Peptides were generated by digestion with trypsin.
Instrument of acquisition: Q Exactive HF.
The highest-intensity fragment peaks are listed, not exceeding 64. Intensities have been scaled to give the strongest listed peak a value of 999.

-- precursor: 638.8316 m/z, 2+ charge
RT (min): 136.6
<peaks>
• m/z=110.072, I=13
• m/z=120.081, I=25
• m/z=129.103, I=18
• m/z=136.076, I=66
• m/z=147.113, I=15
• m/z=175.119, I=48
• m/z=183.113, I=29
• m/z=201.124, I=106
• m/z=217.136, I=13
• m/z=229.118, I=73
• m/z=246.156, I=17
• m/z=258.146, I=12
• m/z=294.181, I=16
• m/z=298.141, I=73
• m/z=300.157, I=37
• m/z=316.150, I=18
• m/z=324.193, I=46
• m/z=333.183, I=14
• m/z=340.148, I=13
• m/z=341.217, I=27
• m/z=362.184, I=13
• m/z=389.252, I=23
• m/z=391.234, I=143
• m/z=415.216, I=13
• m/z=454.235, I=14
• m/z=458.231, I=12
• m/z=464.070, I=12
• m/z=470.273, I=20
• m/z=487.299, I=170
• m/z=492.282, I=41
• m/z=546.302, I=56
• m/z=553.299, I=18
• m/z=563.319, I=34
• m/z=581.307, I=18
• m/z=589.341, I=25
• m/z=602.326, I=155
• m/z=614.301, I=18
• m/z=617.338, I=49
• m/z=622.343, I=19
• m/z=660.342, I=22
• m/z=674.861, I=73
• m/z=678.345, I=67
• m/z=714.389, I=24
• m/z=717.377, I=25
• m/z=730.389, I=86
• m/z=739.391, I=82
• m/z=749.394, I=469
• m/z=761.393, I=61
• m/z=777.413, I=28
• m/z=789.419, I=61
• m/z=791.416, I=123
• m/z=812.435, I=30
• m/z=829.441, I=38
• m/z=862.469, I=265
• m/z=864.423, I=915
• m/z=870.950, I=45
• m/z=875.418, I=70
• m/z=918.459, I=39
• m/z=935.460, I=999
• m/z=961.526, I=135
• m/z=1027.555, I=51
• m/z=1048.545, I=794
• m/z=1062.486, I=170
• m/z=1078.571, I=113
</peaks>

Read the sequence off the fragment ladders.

The neutral mass calculated from the precursor m/z 638.8316 and charge 2+ is 1275.649 Da.

y series, C-terminal end first, starting from the mass of water plus a proton (19.018):
y1 175.119: +156.101 = R
y2 246.156: +71.037 = A
y4 487.299: +241.143 = tentatively L/I + Q, order unknown
y5 602.326: +115.027 = D
y6 749.394: +147.068 = F
y7 864.423: +115.029 = D
y8 935.460: +71.037 = A
y9 1048.545: +113.085 = L/I
MH+ minus the last y ion: 228.11 = tentatively D + L/I, or E + V, or M + P, order unknown

What the steps support is {228.11}LADFD{241.143}AR; they leave the rest open. Read L as L or I.

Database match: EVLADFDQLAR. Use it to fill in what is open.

EV weighs 228.111, for the gap of 228.11.
QL weighs 241.143, for the gap of 241.143.
Peptide mass: 1275.646 Da (calculated).

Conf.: 99%
Explained peaks: [(175.119, "y1"), (246.156, "y2"), (487.299, "y4"), (602.326, "y5"), (749.394, "y6"), (864.423, "y7"), (935.460, "y8"), (1048.545, "y9"), (229.118, "b2"), (470.273, "y4-NH3"), (324.193, "b3-H2O"), (201.124, "a2"), (300.157, "internal LAD"), (120.081, "imm(F)")]